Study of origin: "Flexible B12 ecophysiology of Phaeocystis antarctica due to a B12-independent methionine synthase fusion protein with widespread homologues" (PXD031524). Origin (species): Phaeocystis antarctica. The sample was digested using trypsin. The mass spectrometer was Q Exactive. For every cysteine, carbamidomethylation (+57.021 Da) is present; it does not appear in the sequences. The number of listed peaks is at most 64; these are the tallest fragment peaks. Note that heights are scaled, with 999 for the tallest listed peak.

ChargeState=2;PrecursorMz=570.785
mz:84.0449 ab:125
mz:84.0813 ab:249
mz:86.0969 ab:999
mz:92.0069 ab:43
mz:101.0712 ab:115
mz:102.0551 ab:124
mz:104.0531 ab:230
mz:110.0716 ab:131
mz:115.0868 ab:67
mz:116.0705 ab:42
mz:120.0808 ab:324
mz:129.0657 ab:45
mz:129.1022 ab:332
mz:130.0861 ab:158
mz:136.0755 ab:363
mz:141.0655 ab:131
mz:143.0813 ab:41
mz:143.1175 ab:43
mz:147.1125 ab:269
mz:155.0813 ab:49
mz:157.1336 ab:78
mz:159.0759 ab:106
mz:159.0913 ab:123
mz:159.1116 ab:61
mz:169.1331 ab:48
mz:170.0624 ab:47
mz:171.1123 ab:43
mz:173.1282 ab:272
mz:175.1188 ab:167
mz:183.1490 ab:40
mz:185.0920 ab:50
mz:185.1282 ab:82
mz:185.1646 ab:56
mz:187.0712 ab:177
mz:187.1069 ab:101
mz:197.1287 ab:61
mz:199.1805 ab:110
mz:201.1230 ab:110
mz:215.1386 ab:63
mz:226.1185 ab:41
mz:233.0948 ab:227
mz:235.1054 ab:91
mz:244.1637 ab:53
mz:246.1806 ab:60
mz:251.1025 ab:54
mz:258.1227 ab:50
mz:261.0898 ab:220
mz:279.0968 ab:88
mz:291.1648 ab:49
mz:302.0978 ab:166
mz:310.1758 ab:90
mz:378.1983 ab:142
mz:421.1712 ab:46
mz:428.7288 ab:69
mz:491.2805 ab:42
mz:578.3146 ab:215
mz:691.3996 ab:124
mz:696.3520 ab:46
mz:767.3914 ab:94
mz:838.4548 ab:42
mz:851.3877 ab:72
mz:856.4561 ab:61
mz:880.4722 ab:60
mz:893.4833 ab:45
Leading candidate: MEIAGDTLYK - highly likely, 90%
Chemical formula: C50H81N11O17S; Cleavages seen: 5 of 9; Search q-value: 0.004; Observed mass: 1139.555 Da; Order taken from the database: M1-E2, G5-L8
Marked peaks: 84.0449 immonium E-H2O | 84.0813 immonium K-NH3 | 86.0969 immonium L/I | 102.0551 immonium E | 104.0531 immonium M | 129.1022 y1-H2O+ | 130.0861 y1-NH3+ | 136.0755 immonium Y | 147.1125 y1+ | 233.0948 a2+ | 261.0898 b2+ | 310.1758 y2+ | 696.3520 y6+ | 767.3914 y7+ | 880.4722 y8+
Likely interfering peptide: ADDFISISGSK [z=2] - 187.0712 b2+ | 291.1648 y3+ | 302.0978 b3+ | 378.1983 y4+ | 491.2805 y5+ | 578.3146 y6+ | 691.3996 y7+